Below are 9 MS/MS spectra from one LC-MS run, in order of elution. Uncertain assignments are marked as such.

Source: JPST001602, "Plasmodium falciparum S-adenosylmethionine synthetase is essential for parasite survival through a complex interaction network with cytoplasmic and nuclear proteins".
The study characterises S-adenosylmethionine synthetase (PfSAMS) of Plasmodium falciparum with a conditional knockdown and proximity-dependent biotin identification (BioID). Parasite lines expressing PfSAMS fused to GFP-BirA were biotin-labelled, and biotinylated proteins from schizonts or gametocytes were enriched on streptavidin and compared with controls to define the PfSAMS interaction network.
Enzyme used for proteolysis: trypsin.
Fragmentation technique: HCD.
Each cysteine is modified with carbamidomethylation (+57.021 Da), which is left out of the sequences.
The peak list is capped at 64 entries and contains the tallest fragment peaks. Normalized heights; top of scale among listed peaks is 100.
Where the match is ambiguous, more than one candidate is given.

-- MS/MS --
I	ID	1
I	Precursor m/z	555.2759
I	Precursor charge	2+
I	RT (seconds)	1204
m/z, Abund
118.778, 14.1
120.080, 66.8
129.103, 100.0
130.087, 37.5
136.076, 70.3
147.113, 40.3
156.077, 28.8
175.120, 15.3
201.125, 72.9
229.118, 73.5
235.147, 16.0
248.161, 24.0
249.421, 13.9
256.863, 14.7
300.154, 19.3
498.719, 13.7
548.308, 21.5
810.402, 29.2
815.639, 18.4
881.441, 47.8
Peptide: VEAFDSNVTK, 75%; else something unlisted, 25%
Labelled peaks:
mz,ion
120.080,F immonium
129.103,y1-H2O
130.087,y1-NH3
147.113,y1
201.125,a2
229.118,b2
248.161,y2
300.154,b3
548.308,y5
810.402,y7
881.441,y8

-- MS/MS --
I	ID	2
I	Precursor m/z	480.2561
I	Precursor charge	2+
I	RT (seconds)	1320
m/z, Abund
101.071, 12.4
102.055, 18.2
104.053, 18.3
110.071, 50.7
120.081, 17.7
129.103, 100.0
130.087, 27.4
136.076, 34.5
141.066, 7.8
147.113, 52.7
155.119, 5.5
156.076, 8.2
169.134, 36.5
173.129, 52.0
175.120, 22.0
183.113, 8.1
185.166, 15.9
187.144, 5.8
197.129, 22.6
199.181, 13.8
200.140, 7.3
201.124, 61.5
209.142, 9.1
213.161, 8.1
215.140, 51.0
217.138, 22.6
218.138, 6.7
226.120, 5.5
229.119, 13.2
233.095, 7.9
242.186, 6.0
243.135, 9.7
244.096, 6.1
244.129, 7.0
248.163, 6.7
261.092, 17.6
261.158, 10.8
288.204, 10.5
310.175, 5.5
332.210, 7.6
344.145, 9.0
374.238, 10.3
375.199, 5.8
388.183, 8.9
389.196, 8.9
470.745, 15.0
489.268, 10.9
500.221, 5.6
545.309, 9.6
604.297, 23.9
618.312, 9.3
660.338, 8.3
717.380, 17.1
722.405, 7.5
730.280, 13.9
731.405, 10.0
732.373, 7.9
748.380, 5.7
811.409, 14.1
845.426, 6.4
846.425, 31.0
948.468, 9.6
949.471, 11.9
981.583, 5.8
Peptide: EIIDDINK, 95%
Elemental formula: C41H70N10O16
Precursor error: +0.5 ppm
Bond coverage: 6 of 7
Order not fixed by the main ion series: E1-I2
Labelled peaks:
mz,ion
102.055,a1
129.103,y1-H2O
130.087,y1-NH3
147.113,y1
215.140,a2
243.135,b2
244.129,y2-NH3
261.158,y2
344.145,int. IDD
374.238,y3
489.268,y4
604.297,y5
717.380,y6

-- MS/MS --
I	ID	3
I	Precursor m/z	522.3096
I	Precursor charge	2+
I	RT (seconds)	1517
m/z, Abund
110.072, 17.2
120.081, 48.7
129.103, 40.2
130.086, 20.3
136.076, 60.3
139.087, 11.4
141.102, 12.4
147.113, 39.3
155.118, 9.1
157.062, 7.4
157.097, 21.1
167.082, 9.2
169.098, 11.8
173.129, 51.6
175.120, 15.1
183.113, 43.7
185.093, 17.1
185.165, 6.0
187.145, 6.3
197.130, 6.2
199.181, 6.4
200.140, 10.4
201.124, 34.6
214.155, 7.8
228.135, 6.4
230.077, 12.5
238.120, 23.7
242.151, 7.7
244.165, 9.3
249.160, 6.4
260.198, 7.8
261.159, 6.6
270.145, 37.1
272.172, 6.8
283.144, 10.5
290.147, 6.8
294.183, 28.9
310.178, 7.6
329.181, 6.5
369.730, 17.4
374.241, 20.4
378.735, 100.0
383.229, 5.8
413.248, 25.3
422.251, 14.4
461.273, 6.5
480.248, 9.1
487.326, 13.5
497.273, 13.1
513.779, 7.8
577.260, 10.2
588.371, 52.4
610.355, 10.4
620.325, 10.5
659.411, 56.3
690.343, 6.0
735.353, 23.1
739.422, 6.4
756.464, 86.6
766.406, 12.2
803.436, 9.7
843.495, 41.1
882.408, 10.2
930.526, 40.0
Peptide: ISQLDIINK, 95%
Elemental formula: C46H82N12O15
Precursor error: +2.3 ppm
Bond coverage: 7 of 8
Order not fixed by the main ion series: L4-D5
Labelled peaks:
mz,ion
129.103,y1-H2O
130.086,y1-NH3
147.113,y1
173.129,a2
183.113,b2-H2O
201.124,b2
244.165,y4++
261.159,y2
329.181,b3
374.241,y3
413.248,y7-H2O++
422.251,y7++
487.326,y4
843.495,y7
930.526,y8

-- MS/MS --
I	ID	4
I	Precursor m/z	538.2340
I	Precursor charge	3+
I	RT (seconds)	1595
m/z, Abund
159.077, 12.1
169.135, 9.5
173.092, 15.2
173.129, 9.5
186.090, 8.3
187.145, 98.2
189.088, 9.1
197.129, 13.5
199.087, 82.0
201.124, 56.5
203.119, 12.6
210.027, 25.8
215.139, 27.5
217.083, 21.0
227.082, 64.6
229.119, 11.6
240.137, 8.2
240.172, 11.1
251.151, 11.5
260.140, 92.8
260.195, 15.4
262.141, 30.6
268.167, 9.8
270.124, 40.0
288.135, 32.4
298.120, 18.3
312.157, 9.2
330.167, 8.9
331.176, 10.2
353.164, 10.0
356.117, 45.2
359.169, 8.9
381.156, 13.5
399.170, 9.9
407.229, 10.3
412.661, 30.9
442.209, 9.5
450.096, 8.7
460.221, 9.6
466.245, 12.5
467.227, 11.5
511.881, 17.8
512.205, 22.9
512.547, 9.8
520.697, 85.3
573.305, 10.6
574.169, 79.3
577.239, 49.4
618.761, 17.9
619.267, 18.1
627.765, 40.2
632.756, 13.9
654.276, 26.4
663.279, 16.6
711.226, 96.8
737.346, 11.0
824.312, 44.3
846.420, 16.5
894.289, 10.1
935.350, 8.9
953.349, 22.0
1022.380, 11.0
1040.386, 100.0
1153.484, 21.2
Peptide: unassigned

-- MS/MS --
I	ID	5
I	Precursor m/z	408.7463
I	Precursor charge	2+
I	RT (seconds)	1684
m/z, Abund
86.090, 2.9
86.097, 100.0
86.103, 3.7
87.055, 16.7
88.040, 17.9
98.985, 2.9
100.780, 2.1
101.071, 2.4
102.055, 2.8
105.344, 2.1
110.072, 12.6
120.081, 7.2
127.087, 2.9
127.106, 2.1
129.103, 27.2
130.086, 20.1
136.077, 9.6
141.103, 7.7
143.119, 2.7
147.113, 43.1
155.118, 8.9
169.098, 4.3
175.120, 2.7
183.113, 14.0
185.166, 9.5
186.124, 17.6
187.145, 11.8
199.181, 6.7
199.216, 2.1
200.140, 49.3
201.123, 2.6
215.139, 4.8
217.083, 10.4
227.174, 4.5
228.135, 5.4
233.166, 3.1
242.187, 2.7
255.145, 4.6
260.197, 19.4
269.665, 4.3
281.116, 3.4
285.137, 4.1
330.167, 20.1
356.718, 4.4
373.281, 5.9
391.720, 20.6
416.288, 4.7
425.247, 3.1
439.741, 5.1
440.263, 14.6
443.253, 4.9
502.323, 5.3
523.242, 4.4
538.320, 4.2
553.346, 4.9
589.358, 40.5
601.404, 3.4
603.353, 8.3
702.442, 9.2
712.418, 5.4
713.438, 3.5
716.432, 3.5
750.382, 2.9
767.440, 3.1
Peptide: NLSELLK, 45%; else NISEILK, 45%
Labelled peaks (first sequence):
mz,ion
86.097,L/I immonium
87.055,a1
102.055,E immonium
129.103,y1-H2O
130.086,y1-NH3
147.113,y1
183.113,int. LS-H2O
199.181,int. LL-CO
200.140,a2
201.123,int. LS
217.083,int. SE
227.174,int. LL
228.135,b2
242.187,y2-H2O
260.197,y2
330.167,int. LSE
373.281,y3
443.253,int. LSEL
502.323,y4
589.358,y5
702.442,y6

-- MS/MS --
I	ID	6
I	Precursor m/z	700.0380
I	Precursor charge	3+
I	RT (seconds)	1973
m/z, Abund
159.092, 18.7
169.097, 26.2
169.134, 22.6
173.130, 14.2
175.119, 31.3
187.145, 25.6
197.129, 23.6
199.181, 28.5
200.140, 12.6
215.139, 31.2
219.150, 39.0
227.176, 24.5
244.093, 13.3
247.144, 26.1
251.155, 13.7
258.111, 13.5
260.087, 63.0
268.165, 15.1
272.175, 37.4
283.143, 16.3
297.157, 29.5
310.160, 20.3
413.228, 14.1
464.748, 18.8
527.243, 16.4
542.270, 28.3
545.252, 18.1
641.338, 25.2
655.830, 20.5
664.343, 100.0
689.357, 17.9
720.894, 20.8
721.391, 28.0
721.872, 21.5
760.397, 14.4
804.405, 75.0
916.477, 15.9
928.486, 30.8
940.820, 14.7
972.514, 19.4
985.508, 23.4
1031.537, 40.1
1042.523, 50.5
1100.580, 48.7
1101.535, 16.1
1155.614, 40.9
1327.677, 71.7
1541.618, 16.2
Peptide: not identified

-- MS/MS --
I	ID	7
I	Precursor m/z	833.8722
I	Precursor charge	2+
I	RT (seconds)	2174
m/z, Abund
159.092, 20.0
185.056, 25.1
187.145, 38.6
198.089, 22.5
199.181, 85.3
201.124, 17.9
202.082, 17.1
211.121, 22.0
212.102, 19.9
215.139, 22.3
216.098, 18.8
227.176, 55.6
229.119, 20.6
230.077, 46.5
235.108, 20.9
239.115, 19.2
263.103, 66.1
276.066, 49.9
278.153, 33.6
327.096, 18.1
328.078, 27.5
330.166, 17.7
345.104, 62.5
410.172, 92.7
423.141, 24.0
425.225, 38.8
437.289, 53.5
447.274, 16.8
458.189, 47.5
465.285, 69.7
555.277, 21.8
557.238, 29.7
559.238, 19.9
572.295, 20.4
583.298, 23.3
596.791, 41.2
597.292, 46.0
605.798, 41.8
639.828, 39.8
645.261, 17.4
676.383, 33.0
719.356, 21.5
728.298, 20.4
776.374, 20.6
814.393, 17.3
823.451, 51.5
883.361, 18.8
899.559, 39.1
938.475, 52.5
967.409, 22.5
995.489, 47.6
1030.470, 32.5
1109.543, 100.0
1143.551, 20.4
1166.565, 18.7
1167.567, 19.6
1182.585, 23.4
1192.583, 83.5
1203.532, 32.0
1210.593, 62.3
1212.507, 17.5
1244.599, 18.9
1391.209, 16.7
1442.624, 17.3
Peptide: CDFTISEYDEFLK, 85%; else something unlisted, 15%
Elemental formula: C75H107N15O26S
Precursor error: +4.0 ppm
Bond coverage: 5 of 12
Order not fixed by the main ion series: C1-D2, S6-E7, Y8-K13
Labelled peaks:
mz,ion
276.066,b2
814.393,y6
1030.470,y8
1143.551,y9
1244.599,y10

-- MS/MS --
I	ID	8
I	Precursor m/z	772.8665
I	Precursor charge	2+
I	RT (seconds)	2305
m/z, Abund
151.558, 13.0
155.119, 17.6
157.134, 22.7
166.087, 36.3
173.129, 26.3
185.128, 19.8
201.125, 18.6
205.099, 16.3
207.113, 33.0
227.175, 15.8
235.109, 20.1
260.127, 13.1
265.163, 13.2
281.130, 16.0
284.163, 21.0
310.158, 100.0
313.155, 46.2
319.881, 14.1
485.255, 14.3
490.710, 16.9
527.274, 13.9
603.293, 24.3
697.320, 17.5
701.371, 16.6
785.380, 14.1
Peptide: no peptide assigned

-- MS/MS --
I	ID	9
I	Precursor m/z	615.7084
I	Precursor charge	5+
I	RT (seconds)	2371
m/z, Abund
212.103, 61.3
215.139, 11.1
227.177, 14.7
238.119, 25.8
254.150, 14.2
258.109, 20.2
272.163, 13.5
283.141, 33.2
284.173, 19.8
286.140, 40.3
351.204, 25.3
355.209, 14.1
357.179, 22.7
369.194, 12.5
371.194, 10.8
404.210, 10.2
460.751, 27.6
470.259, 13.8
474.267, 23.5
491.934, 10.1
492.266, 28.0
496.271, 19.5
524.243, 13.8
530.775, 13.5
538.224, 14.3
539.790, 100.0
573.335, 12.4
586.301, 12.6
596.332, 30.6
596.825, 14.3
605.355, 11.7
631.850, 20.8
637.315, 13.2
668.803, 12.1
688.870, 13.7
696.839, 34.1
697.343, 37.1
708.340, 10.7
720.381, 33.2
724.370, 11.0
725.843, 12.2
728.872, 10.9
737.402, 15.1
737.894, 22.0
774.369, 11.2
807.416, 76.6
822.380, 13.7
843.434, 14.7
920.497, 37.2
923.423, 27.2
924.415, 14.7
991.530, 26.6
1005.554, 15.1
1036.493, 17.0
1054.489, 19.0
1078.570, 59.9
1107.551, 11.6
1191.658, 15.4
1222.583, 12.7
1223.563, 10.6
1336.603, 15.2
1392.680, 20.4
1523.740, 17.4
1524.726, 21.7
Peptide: no confident match